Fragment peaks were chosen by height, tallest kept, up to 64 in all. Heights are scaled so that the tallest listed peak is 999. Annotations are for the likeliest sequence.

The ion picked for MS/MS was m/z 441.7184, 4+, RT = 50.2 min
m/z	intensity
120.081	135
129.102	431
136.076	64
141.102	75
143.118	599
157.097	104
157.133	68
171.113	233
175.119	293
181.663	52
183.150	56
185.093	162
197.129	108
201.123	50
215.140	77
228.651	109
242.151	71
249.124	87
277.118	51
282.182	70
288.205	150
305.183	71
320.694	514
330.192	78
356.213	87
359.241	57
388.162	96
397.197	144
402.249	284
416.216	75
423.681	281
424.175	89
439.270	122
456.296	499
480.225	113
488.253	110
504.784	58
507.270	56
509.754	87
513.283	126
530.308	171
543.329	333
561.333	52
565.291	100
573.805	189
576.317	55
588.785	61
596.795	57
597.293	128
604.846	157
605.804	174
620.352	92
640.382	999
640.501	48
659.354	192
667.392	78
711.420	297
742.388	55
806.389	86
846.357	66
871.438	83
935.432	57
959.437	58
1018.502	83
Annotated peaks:
y3 +TGK	305.18
b7 2+	388.16
b8 +A	846.36
b8 2+	423.68
b9 +L	959.44
b9 2+	480.23
y1-H2O	129.10
y4-NH3	416.22
Best candidate: DAAHNHEALLC(+57.02)VQTGK (very likely)
Chemical formula: C73H118N24O25S
Calculated monoisotopic mass: 1762.8421 Da
Mass error: +1.4 ppm
Backbone bonds with an ion: 4 of 15
Source protein: DNA polymerase III subunit alpha (dnaE1, P9WNT7)
Taxon: Mycobacterium tuberculosis
Neutral mass: 1762.844 Da
Order not shown by the fragments: D1-E7, L10-Q13, T14-K16
Likely co-fragmented peptide: GIAPSPALR/2 at m/z 441.26, with b2 171.11, y1 175.12, b3 242.15, y2 288.21, y3 359.24, y4 456.30, y5 543.33, y6 640.38, y7 711.42

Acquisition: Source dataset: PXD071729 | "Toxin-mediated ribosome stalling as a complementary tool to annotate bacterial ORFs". Sample: Mycobacterium tuberculosis H37Rv. The digesting enzyme was trypsin. Acquisition instrument: Orbitrap Eclipse.